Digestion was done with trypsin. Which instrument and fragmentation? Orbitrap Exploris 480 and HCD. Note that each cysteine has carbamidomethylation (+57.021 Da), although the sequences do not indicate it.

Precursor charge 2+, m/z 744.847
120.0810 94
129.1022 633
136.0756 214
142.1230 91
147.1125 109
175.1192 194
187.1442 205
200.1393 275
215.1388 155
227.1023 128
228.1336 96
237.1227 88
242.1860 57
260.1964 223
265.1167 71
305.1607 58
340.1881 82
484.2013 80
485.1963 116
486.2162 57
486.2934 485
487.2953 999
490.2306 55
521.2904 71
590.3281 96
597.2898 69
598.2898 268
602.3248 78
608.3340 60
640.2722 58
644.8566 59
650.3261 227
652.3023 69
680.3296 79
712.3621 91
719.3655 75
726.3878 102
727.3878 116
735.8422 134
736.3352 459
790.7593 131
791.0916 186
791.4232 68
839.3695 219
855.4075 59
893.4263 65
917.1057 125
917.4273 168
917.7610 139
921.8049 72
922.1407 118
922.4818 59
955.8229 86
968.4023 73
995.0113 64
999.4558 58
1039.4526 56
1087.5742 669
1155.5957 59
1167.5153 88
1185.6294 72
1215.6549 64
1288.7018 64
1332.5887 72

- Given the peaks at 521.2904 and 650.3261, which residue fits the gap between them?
  The observed gap, 129.0357, agrees with the residue mass of glutamate (E), 129.0426.

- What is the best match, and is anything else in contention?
  RFGESFDEAQFR
Est. probability: 0.99
Competing matches: none

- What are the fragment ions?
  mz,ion
120.0810,Imm-F
175.1192,y1
305.1607,y2-17
521.2904,y4
650.3261,y5
735.8422,p-18^2
736.3352,p-17^2
839.3695,b7
968.4023,b8
999.4558,y8
1039.4526,b9
1167.5153,b10
1332.5887,y11

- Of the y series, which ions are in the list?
  y1, y4, y5, y8 and y11.

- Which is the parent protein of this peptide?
  Glycine--tRNA ligase (glyQS, A0A174AV34, Bacteroides xylanisolvens), residues 126 to 137; it is shared, with other genes numbering 1.

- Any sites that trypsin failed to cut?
  1 in total, after R1.

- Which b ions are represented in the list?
  b7, b8, b9 and b10.